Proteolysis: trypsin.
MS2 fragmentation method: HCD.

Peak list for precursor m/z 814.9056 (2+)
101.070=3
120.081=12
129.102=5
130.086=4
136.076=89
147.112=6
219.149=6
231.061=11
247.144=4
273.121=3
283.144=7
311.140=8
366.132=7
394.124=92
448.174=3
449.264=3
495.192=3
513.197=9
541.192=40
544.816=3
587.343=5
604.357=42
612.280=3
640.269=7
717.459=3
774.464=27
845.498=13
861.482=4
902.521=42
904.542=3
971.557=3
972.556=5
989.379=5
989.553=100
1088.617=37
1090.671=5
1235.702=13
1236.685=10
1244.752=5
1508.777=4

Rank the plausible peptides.
DDYFVSGAGLPGRFK (secure)

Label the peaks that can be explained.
{"y1": 147.112, "y5": 604.357, "y7": 774.464, "y8": 845.498, "y9": 902.521, "y10": 989.553, "y11": 1088.617, "y11(2+)": 544.816, "y12": 1235.702, "b2": 231.061, "b3": 394.124, "b4": 541.192, "b5": 640.269, "y1-H2O": 129.102, "y1-NH3": 130.086, "y10-H2O": 971.557, "a3": 366.132, "a4": 513.197, "internal FV-CO": 219.149, "internal FV": 247.144, "internal SGAG": 273.121, "internal YF-CO": 283.144, "internal YF": 311.140, "F immonium": 120.081, "Y immonium": 136.076}

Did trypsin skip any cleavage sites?
Cleavage did not occur after R13; the total is 1.

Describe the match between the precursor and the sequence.
With a calculated m/z of 814.9070, the error comes to -1.7 ppm.

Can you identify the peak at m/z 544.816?
What appears at m/z 544.816 is y11(2+), namely the last 11 residues (VSGAGLPGRFK), charge 2+.

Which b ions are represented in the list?
b2, b3, b4 and b5.